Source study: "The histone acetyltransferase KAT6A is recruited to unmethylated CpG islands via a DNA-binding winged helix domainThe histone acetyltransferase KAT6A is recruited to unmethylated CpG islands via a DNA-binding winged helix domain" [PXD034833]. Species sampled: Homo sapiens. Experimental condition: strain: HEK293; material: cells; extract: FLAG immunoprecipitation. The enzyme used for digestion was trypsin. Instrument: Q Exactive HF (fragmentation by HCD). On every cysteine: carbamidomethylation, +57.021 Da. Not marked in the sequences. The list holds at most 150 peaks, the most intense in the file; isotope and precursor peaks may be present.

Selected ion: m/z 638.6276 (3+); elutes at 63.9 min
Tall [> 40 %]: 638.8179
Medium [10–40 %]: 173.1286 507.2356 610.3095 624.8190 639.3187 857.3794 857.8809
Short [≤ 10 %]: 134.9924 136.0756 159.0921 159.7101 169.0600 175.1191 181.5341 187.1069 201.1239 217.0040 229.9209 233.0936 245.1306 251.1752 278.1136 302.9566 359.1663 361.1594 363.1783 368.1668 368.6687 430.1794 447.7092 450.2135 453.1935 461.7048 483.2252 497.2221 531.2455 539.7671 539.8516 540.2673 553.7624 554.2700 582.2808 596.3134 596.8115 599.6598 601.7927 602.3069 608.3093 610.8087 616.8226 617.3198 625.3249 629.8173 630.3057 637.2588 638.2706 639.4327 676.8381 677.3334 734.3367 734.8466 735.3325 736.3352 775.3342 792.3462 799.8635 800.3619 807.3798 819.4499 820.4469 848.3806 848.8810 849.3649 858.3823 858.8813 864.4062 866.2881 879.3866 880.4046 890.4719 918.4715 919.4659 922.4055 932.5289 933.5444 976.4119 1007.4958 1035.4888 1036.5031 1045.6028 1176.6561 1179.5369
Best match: SIDMDRGFLSGPMGSGMR
Conf.: confident
Alternative assignments: none in contention
Modified residues: none
Explained intensity: 36%
Bond coverage: 13 of 17
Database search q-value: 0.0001
From protein: Myelin expression factor 2 (MYEF2, Q9P2K5)
Position in protein: 498-515
Organism: Homo sapiens
Order taken from the database: S1-I2, R6-G7, P12-M13, G16-M17
Ions assigned: y1 = 175.1191, y3 = 363.1783, y4 = 450.2135, y5 = 507.2356, y7 = 735.3325, y7^2 = 368.1668, y8 = 792.3462, y9 = 879.3866, y13^2 = 676.8381, y14^2 = 734.3367, y15^2 = 799.8635, y16^2 = 857.3794, b2 = 201.1239, b7 = 775.3342, b8 = 922.4055, b8^2 = 461.7048, b9 = 1035.4888, b11 = 1179.5369, y7-H2O^2 = 359.1663, y16-H2O^2 = 848.3806, b8-NH3^2 = 453.1935, a2 = 173.1286, a9 = 1007.4958, y7^2 iso1 = 368.6687, y13^2 iso1 = 677.3334, y7 iso1 = 736.3352, y15^2 iso1 = 800.3619, y16-H2O^2 iso1 = 848.8810, y16^2 iso1 = 857.8809, y16^2 iso2 = 858.3823, y16^2 iso3 = 858.8813